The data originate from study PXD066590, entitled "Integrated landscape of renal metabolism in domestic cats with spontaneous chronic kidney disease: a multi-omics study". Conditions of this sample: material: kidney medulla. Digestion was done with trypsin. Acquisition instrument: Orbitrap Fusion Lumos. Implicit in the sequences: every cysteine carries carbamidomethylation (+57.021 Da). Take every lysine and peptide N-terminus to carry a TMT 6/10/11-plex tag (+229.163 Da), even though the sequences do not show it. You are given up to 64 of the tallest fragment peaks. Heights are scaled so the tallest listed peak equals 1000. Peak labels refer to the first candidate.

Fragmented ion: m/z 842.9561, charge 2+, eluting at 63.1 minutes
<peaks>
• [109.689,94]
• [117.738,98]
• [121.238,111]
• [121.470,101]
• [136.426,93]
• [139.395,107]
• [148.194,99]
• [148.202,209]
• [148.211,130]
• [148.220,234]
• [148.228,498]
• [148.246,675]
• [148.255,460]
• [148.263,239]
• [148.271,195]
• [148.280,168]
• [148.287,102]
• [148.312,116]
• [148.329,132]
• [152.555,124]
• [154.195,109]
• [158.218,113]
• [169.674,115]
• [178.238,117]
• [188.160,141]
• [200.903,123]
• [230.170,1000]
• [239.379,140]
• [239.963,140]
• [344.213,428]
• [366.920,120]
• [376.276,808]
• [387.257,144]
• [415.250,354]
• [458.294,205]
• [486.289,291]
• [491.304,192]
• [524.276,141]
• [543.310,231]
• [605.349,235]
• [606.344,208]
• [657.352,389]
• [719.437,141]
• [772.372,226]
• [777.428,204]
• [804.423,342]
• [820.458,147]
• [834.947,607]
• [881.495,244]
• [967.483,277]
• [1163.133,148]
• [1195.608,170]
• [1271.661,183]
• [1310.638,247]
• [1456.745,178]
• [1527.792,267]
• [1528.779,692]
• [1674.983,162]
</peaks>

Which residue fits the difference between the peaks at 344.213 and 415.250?
The residue mass of alanine (A) is 71.037, which matches the gap of 71.037.

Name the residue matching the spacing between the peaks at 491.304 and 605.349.
Gap of 114.045 observed, consistent with residue mass 114.043 for asparagine (N).

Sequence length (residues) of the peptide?
Number of residues: 11.

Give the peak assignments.
- 376.28: y1 +K
- 491.30: y2 +D
- 605.35: y3 +N
- 881.50: y5 +YI
- 344.21: b1 +N
- 415.25: b2 +A
- 486.29: b3 +A
- 543.31: b4 +G
- 657.35: b5 +N
- 804.42: b6 +F
- 967.48: b7 +Y
- 387.26: a2
- 458.29: a3
- 230.17: intact tag

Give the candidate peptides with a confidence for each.
NAAGNFYINDK, 99%